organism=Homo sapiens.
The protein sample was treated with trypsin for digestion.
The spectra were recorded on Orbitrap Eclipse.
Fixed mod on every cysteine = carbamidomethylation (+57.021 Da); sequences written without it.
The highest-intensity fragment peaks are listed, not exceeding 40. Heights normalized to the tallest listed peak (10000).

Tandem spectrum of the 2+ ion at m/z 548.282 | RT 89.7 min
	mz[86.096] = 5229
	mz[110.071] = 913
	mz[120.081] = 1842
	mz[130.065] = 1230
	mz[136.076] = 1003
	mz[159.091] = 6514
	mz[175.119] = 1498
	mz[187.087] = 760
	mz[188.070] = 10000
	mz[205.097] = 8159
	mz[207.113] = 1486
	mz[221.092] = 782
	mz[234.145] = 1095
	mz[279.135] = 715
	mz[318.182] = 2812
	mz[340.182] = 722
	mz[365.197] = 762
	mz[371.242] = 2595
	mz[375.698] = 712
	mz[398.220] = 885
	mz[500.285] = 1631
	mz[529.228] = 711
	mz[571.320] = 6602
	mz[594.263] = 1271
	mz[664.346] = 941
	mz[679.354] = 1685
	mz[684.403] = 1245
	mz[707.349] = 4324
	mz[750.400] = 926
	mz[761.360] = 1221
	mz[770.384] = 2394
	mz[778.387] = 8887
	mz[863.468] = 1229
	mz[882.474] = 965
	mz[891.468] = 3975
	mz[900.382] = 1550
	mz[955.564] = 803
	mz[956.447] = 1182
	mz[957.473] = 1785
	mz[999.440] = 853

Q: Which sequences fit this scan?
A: {"NLHGDGIALW": 0.98}

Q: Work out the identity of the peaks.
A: b8 (778.387); y1 (205.097); W immonium (159.091); L/I immonium (86.096); b7 (707.349); b9 (891.468); y2 (318.182); a7 (679.354); b6 (594.263); b8-NH3 (761.360); H immonium (110.071); b3 (365.197); y1-H2O (187.087)

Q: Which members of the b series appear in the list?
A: b3, b6, b7, b8 and b9.

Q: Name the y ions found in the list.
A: y1 and y2.

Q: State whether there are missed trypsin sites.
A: None were missed.